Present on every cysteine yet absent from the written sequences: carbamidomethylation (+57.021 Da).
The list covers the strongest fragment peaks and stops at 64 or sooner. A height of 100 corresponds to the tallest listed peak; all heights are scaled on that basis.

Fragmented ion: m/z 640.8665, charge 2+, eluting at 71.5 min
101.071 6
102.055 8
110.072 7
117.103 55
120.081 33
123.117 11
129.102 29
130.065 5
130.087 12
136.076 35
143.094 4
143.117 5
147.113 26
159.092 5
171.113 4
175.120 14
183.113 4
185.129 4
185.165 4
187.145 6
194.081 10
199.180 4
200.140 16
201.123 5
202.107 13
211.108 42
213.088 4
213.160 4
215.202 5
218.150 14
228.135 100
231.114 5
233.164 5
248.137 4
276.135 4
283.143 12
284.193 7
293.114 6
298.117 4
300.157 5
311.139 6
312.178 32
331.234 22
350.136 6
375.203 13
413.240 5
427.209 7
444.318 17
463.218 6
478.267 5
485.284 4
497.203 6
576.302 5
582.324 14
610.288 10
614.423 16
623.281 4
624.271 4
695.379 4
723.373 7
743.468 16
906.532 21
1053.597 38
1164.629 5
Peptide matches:
  VQFYEGIILAK 0.99
PTMs: none
Molecular formula: C62H97N13O16
Error: +0.6 ppm
Intensity explained: 68%
Backbone bonds with an ion: 8 of 10
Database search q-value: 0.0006
Protein: Large ribosomal subunit protein bL19c (rpl19, D1J767)
Protein positions: 53-63
Species: Ectocarpus siliculosus
Peak assignments:
m/z 101.071: Imm-Q
m/z 102.055: Imm-E
m/z 120.081: Imm-F
m/z 129.102: y(1)-H2O+
m/z 130.087: y(1)-NH3+
m/z 136.076: Imm-Y
m/z 143.117: internal-GI-CO
m/z 147.113: y(1)+
m/z 171.113: internal-GI
m/z 185.129: internal-LA
m/z 200.140: a(2)+
m/z 201.123: y(2)-NH3+
m/z 211.108: b(2)-NH3+
m/z 218.150: y(2)+
m/z 228.135: b(2)+
m/z 276.135: internal-QF
m/z 283.143: internal-FY-CO
m/z 293.114: internal-YE
m/z 300.157: internal-EGI
m/z 311.139: internal-FY
m/z 331.234: y(3)+
m/z 350.136: internal-YEG
m/z 375.203: b(3)+
m/z 413.240: internal-EGII
m/z 444.318: y(4)+
m/z 463.218: internal-YEGI
m/z 497.203: internal-FYEG
m/z 582.324: y(10)-H2O++
m/z 614.423: y(6)+
m/z 743.468: y(7)+
m/z 906.532: y(8)+
m/z 1053.597: y(9)+
m/z 1164.629: y(10)-NH3+

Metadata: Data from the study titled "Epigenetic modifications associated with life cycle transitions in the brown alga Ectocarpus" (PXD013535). Sample: Ectocarpus siliculosus. The sample: strain: Ec32; material: histones from isolated nuclei; extract: acid-extracted histones, SDS-PAGE gel band, protease digest. Cleavage enzyme: trypsin. Setup: Q Exactive HF-X, HCD.